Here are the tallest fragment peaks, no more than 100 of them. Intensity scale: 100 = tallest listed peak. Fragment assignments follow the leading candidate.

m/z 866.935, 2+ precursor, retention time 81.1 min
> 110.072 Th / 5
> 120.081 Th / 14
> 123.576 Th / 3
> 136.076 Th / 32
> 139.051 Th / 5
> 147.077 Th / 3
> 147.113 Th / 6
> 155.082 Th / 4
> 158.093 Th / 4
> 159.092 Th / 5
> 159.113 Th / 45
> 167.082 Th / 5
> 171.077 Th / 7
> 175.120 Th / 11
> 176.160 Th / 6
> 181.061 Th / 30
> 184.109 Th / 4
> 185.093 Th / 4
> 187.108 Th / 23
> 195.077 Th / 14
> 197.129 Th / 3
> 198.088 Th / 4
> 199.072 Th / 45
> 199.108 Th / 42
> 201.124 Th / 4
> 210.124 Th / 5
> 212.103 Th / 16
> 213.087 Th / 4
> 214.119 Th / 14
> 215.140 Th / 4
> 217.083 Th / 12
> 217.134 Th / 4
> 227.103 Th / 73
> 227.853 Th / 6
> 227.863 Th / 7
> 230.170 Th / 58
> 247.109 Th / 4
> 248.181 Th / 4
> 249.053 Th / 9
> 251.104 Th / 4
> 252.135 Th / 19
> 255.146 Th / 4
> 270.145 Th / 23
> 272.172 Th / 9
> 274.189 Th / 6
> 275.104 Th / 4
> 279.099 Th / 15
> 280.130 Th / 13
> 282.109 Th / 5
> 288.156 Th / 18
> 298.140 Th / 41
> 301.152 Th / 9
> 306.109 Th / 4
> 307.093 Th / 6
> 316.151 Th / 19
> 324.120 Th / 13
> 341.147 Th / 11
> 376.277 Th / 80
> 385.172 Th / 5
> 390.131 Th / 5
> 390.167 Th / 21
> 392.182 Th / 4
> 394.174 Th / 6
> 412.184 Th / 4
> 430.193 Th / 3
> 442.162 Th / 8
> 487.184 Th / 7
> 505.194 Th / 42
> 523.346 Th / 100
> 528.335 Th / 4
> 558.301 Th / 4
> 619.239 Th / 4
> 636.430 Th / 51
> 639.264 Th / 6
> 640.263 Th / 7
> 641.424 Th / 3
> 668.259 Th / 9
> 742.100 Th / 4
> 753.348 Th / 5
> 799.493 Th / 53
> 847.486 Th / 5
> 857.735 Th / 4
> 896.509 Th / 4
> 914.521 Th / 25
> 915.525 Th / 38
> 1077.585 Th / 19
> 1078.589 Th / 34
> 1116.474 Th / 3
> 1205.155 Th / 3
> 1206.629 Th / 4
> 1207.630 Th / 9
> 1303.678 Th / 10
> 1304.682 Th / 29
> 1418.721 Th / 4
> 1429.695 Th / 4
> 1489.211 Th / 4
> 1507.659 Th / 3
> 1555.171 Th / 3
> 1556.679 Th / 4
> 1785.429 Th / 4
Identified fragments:
y1 +K[+229.1629]	376.277
y2 +F	523.346
y3 +L	636.430
y4 +Y	799.493
y5 +D	914.521
y6 +Y	1077.585
y7 +E	1206.629
y8 +P	1303.678
b2 +[+42.0106]-SS	217.083
b3 +V	316.151
b4 +N	430.193
y5-H2O	896.509
b2-H2O	199.072
b3-H2O	298.140
b4-H2O	412.184
b6-NH3	639.264
a3	288.156
SVN internal	301.152
NPE internal	341.147
PEY internal	390.167
DYL internal	392.182
YDY internal	442.162
PEYD internal	505.194
PEYDY internal	668.259
immonium F	120.081
immonium Y	136.076
intact tag	230.170
Suggested sequence: [+42.0106]-SSVNPEYDYLFK[+229.1629], high, 99%
Modified residues: acetylation on the N-terminus and a TMT 6/10/11-plex tag on K12
Elemental formula: C78[13C]4H118N15[15N]O25
Intensity explained: 49%
Bond coverage: 10 of 11
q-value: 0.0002
Organism: Drosophila melanogaster
Measured neutral mass: 1731.855 Da
Order not shown by the fragments: S1-S2

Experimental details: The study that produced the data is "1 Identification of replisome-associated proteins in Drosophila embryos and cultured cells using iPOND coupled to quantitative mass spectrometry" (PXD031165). Biological source: Drosophila melanogaster. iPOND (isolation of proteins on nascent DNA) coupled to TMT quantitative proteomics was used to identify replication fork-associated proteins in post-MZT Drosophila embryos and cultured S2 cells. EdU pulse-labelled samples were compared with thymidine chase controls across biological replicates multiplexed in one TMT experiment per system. Sample conditions: extract: iPOND streptavidin pull-down of EdU-labelled nascent chromatin; multiplexed conditions: EdU pulse and thymidine chase replicates. Enzyme used for proteolysis: trypsin. Fragmentation: HCD.